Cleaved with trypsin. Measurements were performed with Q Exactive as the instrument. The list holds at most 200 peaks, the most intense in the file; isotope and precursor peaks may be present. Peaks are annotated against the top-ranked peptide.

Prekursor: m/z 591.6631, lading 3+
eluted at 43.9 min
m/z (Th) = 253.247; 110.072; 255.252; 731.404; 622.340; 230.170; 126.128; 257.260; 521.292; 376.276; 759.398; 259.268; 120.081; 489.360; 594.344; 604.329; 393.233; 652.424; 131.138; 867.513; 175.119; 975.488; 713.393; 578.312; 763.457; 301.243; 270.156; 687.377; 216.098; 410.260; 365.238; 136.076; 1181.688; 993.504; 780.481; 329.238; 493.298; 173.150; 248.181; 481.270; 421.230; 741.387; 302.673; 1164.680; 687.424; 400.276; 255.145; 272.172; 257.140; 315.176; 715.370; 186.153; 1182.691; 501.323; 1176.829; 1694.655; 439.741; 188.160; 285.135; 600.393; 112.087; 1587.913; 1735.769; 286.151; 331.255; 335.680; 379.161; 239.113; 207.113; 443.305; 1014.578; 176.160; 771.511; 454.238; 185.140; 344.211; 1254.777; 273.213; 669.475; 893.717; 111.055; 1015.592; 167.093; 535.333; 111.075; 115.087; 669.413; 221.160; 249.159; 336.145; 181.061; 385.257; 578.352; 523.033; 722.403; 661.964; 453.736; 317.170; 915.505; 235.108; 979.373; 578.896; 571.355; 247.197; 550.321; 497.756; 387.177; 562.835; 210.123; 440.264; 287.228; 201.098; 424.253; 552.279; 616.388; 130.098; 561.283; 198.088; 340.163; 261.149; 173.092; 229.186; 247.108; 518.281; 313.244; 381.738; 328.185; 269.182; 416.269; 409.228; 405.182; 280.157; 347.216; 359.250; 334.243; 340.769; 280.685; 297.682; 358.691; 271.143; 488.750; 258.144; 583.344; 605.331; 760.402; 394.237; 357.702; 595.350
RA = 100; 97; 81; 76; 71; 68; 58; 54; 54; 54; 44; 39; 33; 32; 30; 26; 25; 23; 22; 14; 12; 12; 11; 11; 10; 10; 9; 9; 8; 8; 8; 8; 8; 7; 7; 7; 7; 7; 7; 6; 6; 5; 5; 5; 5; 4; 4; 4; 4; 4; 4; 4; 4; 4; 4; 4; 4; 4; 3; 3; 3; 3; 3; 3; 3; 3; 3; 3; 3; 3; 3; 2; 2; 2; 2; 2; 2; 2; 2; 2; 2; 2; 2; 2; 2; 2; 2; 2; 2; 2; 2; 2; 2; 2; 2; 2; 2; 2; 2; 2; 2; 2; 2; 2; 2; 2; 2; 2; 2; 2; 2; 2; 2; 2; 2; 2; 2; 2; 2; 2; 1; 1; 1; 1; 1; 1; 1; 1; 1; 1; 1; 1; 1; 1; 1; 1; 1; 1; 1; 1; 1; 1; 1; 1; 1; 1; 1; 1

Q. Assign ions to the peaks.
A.
| m/z | ion |
|---|---|
| 376.28 | y1 |
| 489.36 | y2 |
| 652.42 | y3 |
| 780.48 | y4 |
| 867.51 | y5 |
| 1014.58 | y6 |
| 393.23 | b1 |
| 521.29 | b2 |
| 622.34 | b3 |
| 759.40 | b4 |
| 453.74 | b5^2 |
| 993.50 | b6 |
| 561.28 | b7^2 |
| 359.25 | y1-NH3 |
| 763.46 | y4-NH3 |
| 604.33 | b3-H2O |
| 741.39 | b4-H2O |
| 975.49 | b6-H2O |
| 552.28 | b7-H2O^2 |
| 365.24 | a1 |
| 493.30 | a2 |
| 594.34 | a3 |
| 731.40 | a4 |
| 198.09 | int SQ-H2O |
| 207.11 | int FS-CO |
| 216.10 | int SQ |
| 235.11 | int FS |
| 239.11 | int TH |
| 257.14 | int HF-CO |
| 285.14 | int HF |
| 379.16 | int SQY |
| 110.07 | H immonium |
| 120.08 | F immonium |
| 136.08 | Y immonium |
| 230.17 | intact tag |
| 126.13 | reporter |
| 131.14 | reporter |
| 111.08 | H immonium+i |
| 258.14 | int HF-CO+i |
| 394.24 | b1+i |
| 595.35 | a3+i |
| 605.33 | b3-H2O+i |
| 760.40 | b4+i |

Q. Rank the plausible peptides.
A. [TMT6plex]-YQTHFSQYIK[TMT6plex] (confidence 0.99)

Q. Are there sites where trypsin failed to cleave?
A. Zero missed sites.

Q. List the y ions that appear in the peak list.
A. y1, y2, y3, y4, y5 and y6.

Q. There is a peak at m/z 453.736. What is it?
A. Ion b5^2 is the peak at m/z 453.736: the first 5 residues (YQTHF), charge 2+.